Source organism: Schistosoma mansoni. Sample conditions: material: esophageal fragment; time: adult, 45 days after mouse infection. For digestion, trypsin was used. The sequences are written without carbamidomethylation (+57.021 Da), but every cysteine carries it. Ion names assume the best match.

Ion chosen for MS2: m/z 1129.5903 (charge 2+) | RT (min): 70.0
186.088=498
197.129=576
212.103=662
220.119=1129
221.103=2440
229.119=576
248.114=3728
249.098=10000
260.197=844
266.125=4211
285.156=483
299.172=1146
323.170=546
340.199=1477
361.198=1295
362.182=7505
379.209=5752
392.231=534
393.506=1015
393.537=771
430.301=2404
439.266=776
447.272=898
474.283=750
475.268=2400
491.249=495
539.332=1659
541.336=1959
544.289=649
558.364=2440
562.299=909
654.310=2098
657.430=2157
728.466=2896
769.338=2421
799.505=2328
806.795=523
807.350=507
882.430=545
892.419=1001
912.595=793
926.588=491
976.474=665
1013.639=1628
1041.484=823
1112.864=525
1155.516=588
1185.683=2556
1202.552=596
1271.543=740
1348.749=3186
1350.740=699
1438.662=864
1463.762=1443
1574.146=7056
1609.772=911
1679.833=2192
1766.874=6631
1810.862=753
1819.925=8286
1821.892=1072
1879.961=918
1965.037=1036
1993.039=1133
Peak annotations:
- int(QG), 186.088
- b2-H2O, 248.114
- b2-NH3, 249.098
- y2, 260.197
- b2, 266.125
- int(VQG), 285.156
- int(AVQ), 299.172
- b3-H2O, 361.198
- b3-NH3, 362.182
- b3, 379.209
- y4, 430.301
- b4-H2O, 474.283
- b4-NH3, 475.268
- y5-NH3, 541.336
- y5, 558.364
- b5-NH3, 562.299
- y6, 657.430
- y7, 728.466
- y8, 799.505
- b8-H2O, 892.419
- y9, 912.595
- y10, 1013.639
- y12, 1185.683
- y13, 1348.749
- y14, 1463.762
- y16, 1679.833
- y17, 1766.874
- b17-H2O, 1810.862
- y18, 1879.961
- y19, 1993.039
Peptide: QHLLSSEDYGDTLAAVQGLLK (99%)
PTMs: none
Molecular formula: C99H160N26O34
Precursor mass error: +3.1 ppm
Explained intensity: 63%
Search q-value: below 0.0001
Protein: Spectrin alpha chain (A0A5K4F8H0)
Species: Schistosoma mansoni